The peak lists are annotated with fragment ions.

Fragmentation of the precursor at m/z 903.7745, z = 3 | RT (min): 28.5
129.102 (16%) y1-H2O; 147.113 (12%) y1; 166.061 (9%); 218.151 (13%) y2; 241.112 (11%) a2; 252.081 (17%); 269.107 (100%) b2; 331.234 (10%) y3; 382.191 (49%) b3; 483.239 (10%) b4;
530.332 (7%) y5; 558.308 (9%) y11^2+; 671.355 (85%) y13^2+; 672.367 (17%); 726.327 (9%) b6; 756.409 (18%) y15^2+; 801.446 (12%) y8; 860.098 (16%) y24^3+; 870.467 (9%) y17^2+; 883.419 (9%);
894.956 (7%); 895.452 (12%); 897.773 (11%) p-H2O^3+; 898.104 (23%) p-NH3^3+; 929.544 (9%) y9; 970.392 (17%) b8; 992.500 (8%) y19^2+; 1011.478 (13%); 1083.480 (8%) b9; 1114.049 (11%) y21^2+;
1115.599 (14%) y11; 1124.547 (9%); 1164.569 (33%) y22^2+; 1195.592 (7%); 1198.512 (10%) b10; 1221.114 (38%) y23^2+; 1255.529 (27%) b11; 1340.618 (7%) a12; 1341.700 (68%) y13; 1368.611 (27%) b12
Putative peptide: MHLTNEEDLDGLPEGEKEAAAQLAK [99%]
Elemental formula: C114H185N31O43S; Theoretical neutral mass: 2708.2963 Da; Backbone bonds with an ion: 17 of 24; Neutral mass: 2708.302 Da; Stretches of unproven order: N5-E6, E7-D8, P13-E14, G15-E16, E18-A20, A21-Q22

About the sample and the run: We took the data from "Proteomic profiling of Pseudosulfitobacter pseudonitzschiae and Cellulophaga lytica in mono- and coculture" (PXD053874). The study covers Cellulophaga lytica and Pseudosulfitobacter pseudonitzschiae. Experimental condition: material: cells from agar colonies; medium: RMAR agar (1.2% agar). Enzyme used for proteolysis: trypsin. Fragmentation: HCD; instrument: Orbitrap Exploris 480.